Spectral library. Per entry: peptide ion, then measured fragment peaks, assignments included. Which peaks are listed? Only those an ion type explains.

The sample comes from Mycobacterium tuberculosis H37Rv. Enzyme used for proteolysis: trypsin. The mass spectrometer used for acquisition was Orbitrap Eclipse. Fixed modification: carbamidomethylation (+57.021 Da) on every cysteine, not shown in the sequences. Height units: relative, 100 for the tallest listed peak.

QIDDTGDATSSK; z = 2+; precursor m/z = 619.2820
996.414, 100 [y10+]
881.382, 42 [y9+]
766.361, 56 [y8+]
727.290, 24 [b7-H2O+]
665.313, 69 [y7+]
647.307, 11 [y7-H2O+]
610.278, 83 [parent-H2O++]
556.220, 12 [b5-NH3+]
493.264, 34 [y5+]
455.180, 12 [b4-NH3+]
422.228, 18 [y4+]
340.149, 14 [b3-NH3+]
339.167, 18 [b3-H2O+]
321.179, 22 [y3+]
234.145, 14 [y2+]
231.062, 9 [int. DD]
225.123, 17 [b2-NH3+]
224.140, 10 [b2-H2O+]
214.155, 72 [a2+]
147.112, 7 [y1+]
129.102, 9 [y1-H2O+]
Estimated confidence: 0.99

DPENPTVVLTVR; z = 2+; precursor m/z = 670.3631
998.605, 26 [y9+]
884.556, 100 [y8+]
787.504, 13 [y7+]
587.388, 27 [y5+]
456.174, 15 [b4+]
342.130, 29 [b3+]
341.146, 14 [int. PEN]
298.176, 18 [int. PTV]
213.087, 20 [b2+]
185.092, 31 [a2+]
175.119, 37 [y1+]
Estimated confidence: 0.99

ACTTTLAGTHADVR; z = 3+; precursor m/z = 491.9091
1040.565, 12 [y10+]
939.504, 16 [y9+]
826.427, 58 [y8+]
755.388, 57 [y7+]
698.366, 11 [y6+]
597.318, 18 [y5+]
571.306, 11 [y11++]
520.783, 14 [y10++]
470.259, 16 [y9++]
460.257, 12 [y4+]
413.715, 24 [y8++]
378.191, 13 [y7++]
299.159, 11 [y5++]
286.142, 22 [int. ADV]
274.189, 100 [y2+]
232.076, 23 [b2+]
204.081, 14 [a2+]
175.120, 31 [y1+]
110.071, 13 [immonium H]
Estimated confidence: 0.99